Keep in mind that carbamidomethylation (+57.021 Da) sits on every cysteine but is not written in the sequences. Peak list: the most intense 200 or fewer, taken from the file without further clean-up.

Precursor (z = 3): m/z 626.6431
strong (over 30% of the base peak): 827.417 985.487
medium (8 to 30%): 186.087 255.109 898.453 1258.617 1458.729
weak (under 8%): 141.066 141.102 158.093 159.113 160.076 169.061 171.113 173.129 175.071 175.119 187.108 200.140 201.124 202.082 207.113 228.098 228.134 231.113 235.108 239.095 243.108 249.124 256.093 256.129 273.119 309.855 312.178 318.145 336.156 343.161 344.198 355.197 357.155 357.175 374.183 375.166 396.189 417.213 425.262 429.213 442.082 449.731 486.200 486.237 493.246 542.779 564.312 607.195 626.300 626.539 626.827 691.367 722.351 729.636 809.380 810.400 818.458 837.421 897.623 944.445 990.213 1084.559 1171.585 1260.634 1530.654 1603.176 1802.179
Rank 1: ANSFTVSSVSAPSW(diox)LHR - 0.85
PTMs: dioxidation on W14
Cleavages seen: 12 of 16
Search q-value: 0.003
From protein: Vigilin (Hdlbp, Q8VDJ3)
Organism: Mus musculus
Order taken from the database: A1-N2, T5-V6, P12-W14
Marked peaks:
  175.12 y1 +R
  312.18 y2 +H
  425.26 y3 +L
  827.42 y6 +PSW(diox)
  898.45 y7 +A
  449.73 y7(2+)
  985.49 y8 +S
  493.25 y8(2+)
  1084.56 y9 +V
  542.78 y9(2+)
  1171.59 y10 +S
  1258.62 y11 +S
  1458.73 y13 +TV
  186.09 b2 +AN
  273.12 b3 +S
  357.18 y5-NH3(2+)
  169.06 b2-NH3
  255.11 b3-H2O
  256.09 b3-NH3
  158.09 a2
  159.11 internal-VS-CO
  173.13 internal-TV-CO
  175.07 internal-SS
  187.11 internal-VS
  201.12 internal-TV
  202.08 internal-NS
  207.11 internal-SF-CO
  231.11 internal-FT-H2O
  235.11 internal-SF
  249.12 internal-FT
  256.13 internal-SAP
  318.15 internal-SFT-H2O
  336.16 internal-SFT
  343.16 internal-SAPS
  355.20 internal-VSAP

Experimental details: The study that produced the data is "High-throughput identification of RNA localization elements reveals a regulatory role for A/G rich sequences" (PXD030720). The sample comes from Mus musculus. Recorded for this sample: material: RNA pull-down eluate from differentiated neuronal cell lysate; extract: desthiobiotinylated RNA affinity purification. The digestion used trypsin. Mass spectrometer used: Q Exactive HF. Fragments with a clear isotope pattern were recalculated as singly charged ions.